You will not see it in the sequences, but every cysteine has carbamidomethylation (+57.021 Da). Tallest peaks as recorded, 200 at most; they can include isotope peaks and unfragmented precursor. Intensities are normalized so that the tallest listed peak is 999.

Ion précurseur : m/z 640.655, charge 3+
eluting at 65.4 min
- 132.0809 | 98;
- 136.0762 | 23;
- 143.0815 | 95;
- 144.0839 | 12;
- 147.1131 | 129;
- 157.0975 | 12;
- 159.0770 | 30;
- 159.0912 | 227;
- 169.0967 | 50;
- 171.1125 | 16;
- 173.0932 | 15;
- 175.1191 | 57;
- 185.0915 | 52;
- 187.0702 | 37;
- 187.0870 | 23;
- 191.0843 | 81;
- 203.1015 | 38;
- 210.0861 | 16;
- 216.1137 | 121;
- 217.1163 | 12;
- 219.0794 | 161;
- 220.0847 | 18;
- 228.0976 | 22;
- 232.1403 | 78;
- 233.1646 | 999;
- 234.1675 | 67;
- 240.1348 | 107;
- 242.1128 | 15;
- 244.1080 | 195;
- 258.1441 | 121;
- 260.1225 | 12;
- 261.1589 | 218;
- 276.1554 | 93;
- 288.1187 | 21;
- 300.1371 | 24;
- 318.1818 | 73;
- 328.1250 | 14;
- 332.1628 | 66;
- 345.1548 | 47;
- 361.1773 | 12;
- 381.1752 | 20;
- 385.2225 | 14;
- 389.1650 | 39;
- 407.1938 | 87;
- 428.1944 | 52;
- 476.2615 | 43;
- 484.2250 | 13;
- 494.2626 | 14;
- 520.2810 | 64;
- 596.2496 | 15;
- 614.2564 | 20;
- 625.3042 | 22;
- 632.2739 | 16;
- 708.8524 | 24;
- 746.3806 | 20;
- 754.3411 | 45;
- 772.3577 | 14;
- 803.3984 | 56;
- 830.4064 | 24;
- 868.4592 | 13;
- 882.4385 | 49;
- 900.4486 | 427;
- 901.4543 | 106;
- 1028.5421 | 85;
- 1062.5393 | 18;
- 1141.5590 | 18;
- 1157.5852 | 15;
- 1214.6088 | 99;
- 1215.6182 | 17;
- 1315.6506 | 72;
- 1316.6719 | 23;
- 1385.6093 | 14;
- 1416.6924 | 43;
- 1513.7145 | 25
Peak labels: 147.1131 (y1), 159.0770 (internal TG), 159.0912 (immonium W), 171.1125 (internal LG), 185.0915 (internal TT-H2O), 187.0702 (internal GE), 203.1015 (internal TT), 216.1137 (internal GW-CO), 217.1163 (internal GW-CO isotope), 233.1646 (a2), 234.1675 (a2 isotope), 242.1128 (internal TTG-H2O), 244.1080 (internal GW), 258.1441 (y2-H2O), 260.1225 (internal TTG), 261.1589 (b2), 276.1554 (y2), 288.1187 (internal TGE), 318.1818 (b3), 345.1548 (internal GWT), 381.1752 (internal PGPE), 389.1650 (internal TTGE), 407.1938 (y3), 494.2626 (internal PGPEL), 520.2810 (y4), 625.3042 (internal PGPELM), 708.8524 (y13^2), 746.3806 (y6), 803.3984 (y7), 830.4064 (y15^2), 882.4385 (y8-H2O), 900.4486 (y8), 901.4543 (y8 isotope), 1028.5421 (y9), 1157.5852 (y10), 1214.6088 (y11), 1215.6182 (y11 isotope), 1315.6506 (y12), 1416.6924 (y13)
Match: FLGWTTGEKPGPELMEK, 0.99
Calculated mass: 1918.9499 Da; Intensity explained: 74%; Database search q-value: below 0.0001; Order not shown by the fragments: F1-L2, P12-E13
Further peaks fit a co-eluting peptide: SMIIPAMLGHTIAVHDGR [z=3] - 175.1191 (y1), 219.0794 (b2), 232.1403 (y2), 332.1628 (b3), 484.2250 (y4), 868.4592 (y8), 1062.5393 (y10)

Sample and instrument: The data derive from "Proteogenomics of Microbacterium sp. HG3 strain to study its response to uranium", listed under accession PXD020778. The sample was sourced from Microbacterium sp. Sample conditions: strain: HG3. Peptides were generated by digestion with trypsin. Note that the instrument was Q Exactive HF.